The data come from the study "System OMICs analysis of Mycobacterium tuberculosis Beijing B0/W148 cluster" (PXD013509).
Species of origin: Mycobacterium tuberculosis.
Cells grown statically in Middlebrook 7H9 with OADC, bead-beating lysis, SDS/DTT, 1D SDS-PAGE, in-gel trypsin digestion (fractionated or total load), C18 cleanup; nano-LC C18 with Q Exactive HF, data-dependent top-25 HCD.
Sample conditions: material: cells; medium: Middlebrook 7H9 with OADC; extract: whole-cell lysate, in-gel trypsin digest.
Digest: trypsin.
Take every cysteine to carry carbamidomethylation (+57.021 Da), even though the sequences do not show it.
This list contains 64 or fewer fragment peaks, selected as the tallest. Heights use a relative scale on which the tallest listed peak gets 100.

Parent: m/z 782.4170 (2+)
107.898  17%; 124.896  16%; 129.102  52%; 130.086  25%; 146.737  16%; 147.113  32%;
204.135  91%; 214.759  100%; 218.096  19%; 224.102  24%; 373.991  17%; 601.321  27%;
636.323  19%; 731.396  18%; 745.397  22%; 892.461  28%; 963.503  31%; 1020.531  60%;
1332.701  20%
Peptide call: RPSGSFIFAGPSGVGK
ID confidence: fairly confident
Mods: none; Formula: C71H110N20O20; Theoretical neutral mass: 1562.8205 Da; Intensity explained: 58%; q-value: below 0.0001; Protein's organism: Mycobacterium tuberculosis; Order taken from the database: R1-I7, P11-V14
Peak assignments:
107.898  17% n/a; 124.896  16% n/a; 129.102  52% y1-H2O; 130.086  25% y1-NH3; 146.737  16% n/a; 147.113  32% y1;
204.135  91% y2; 214.759  100% n/a; 218.096  19% n/a; 224.102  24% n/a; 373.991  17% n/a; 601.321  27% y7;
636.323  19% n/a; 731.396  18% n/a; 745.397  22% b7; 892.461  28% b8; 963.503  31% b9; 1020.531  60% b10;
1332.701  20% n/a